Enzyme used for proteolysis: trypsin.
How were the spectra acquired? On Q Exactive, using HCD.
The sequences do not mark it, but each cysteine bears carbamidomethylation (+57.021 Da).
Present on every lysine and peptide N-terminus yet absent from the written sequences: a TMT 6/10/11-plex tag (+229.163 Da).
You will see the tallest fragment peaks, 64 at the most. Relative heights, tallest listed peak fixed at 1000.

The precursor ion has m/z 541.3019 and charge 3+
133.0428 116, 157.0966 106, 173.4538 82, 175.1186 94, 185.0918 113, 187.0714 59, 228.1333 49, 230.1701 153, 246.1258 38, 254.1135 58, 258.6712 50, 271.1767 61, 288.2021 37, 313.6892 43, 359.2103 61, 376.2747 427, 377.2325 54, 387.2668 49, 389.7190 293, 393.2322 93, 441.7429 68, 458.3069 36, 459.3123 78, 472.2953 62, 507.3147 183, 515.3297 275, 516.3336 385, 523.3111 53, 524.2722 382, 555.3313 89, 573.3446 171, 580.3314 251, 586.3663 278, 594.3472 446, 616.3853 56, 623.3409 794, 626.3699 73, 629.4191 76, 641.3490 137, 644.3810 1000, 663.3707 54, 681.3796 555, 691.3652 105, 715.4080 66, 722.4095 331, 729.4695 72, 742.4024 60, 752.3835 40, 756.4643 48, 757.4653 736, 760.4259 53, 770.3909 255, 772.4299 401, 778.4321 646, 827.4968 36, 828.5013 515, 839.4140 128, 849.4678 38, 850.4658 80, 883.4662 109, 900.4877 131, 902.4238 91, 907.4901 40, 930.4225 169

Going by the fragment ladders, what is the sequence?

Precursor neutral mass is 1620.884 Da (m/z 541.3019, charge state 3+).

y series (read from the C-terminus; start 19.018, water plus a proton):
y1 175.1186: +156.1008 = R
y2 288.2021: +113.0835 = L/I
y3 387.2668: +99.0647 = V
y4 458.3069: +71.0401 = A
y5 515.3297: +57.0228 = G
y6 586.3663: +71.0366 = A
y7 715.4080: +129.0417 = E
y8 772.4299: +57.0219 = G
y9 900.4877: +128.0578 = Q
Intact peptide (MH+) less the final y ion: 721.40 = unidentified residues

b series | from N-terminus | start H+ (1.007):
b1 393.2322: +392.2249 = Y with the terminal +229.16
b2 524.2722: +131.0400 = M
b3 623.3409: +99.0687 = V
b4 722.4095: +99.0686 = V
b5 850.4658: +128.0563 = Q
b6 907.4901: +57.0243 = G

Sequence matched: YMVVQGEAGAVIR (theoretical mass 1620.886 Da). These steps cannot tell L from I.

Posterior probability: 0.99
Fragment matches: {"y1": 175.1186, "y2": 288.2021, "y3": 387.2668, "y4": 458.3069, "y5": 515.3297, "y6": 586.3663, "y7": 715.4080, "y8": 772.4299, "y9": 900.4877, "b1": 393.2322, "b2": 524.2722, "b3": 623.3409, "b4": 722.4095, "b5": 850.4658, "b6": 907.4901, "y2-NH3": 271.1767, "y9-NH3": 883.4662, "y9-H2O++": 441.7429, "internal-GAV": 228.1333, "cleaved tag": 230.1701}